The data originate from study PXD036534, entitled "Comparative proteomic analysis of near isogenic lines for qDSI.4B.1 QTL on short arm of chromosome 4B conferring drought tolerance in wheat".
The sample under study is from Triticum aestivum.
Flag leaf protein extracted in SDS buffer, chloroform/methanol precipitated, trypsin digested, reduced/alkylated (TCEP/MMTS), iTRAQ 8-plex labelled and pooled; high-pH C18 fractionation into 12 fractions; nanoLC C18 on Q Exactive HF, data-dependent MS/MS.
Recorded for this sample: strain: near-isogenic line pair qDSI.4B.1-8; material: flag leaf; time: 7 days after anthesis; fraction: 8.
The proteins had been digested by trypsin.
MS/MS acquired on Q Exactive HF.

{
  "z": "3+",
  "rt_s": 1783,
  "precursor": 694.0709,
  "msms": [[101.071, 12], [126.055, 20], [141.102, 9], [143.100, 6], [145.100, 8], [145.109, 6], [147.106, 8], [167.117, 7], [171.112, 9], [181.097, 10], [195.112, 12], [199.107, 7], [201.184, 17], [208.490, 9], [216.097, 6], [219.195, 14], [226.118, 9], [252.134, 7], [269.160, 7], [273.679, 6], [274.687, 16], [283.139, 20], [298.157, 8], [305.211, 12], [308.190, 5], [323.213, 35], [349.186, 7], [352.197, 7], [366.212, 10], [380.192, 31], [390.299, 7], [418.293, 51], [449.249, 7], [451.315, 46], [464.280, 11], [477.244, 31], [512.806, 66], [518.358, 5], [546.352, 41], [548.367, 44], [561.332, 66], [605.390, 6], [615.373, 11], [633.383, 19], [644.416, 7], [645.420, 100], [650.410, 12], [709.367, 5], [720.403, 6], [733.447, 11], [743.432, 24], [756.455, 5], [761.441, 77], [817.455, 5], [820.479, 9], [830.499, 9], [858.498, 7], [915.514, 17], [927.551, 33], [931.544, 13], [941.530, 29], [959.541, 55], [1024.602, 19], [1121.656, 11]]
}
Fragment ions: {"451.315": "y1", "548.367": "y2", "274.687": "y2 2+", "645.420": "y3", "323.213": "y3 2+", "830.499": "y5", "927.551": "y6", "464.280": "y6 2+", "1024.602": "y7", "512.806": "y7 2+", "1121.656": "y8", "561.332": "y8 2+", "418.293": "b1", "546.352": "b2", "633.383": "b3", "761.441": "b4", "858.498": "b5", "959.541": "b6", "756.455": "y4-NH3", "615.373": "b3-H2O", "743.432": "b4-H2O", "941.530": "b6-H2O", "390.299": "a1", "518.358": "a2", "605.390": "a3", "733.447": "a4", "931.544": "a6", "167.117": "internal-PP-CO", "171.112": "internal-PT-CO", "181.097": "internal-PT-H2O", "195.112": "internal-PP", "199.107": "internal-PT", "216.097": "internal-QS", "226.118": "internal-QP", "252.134": "internal-PPG", "283.139": "internal-PGQ", "349.186": "internal-PPPG", "380.192": "internal-PPGQ", "477.244": "internal-PPPGQ", "101.071": "imm Q", "305.211": "tag ion"}
Match: [+304.2054]-LQSQPTPPPGQPPK[+304.2054]
Match confidence: 0.99
Precursor error: -1.4 ppm; Explained intensity: 83%; Bonds covered: 12 of 13; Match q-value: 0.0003; Neutral mass: 2079.191 Da